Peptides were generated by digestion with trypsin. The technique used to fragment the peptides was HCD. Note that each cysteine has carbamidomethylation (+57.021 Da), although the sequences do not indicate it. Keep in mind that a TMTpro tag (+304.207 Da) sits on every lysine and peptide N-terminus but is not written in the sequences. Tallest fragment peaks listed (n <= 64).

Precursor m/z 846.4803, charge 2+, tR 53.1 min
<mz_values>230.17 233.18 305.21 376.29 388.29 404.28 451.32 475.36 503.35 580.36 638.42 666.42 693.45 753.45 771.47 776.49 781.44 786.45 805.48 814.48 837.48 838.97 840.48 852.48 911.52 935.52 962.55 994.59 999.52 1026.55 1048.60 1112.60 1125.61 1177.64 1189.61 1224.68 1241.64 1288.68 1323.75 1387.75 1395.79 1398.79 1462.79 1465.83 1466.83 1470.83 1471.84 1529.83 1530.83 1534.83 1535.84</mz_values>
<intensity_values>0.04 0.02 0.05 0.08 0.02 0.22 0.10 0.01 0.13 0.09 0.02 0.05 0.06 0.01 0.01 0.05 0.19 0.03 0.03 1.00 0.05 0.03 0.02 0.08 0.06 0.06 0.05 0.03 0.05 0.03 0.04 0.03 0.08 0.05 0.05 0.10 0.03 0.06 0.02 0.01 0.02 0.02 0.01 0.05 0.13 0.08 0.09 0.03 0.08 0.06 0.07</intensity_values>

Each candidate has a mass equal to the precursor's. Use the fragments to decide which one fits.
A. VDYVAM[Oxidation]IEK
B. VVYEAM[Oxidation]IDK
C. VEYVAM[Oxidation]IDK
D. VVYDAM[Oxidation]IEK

Answer: D, VVYDAM[Oxidation]IEK. Matched fragment ions of the b and y series: 12 for A, 8 for B, 4 for C and 16 for D.

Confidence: high, 99%
Ions assigned:
305.21	whole tag
376.29	a_1
404.28	b_1
451.32	y_1
475.36	a_2
503.35	b_2
580.36	y_2
638.42	a_3
666.42	b_3
693.45	y_3
753.45	a_4
776.49	y_4-CH4SO
781.44	b_4
814.48	prec-CH4SO 2+
837.48	prec-H2O 2+
840.48	y_4
852.48	b_5
911.52	y_5
935.52	b_6-CH4SO
962.55	y_6-CH4SO
999.52	b_6
1026.55	y_6
1048.60	b_7-CH4SO
1112.60	b_7
1125.61	y_7-CH4SO
1177.64	b_8-CH4SO
1189.61	y_7
1224.68	y_8-CH4SO
1241.64	b_8
1288.68	y_8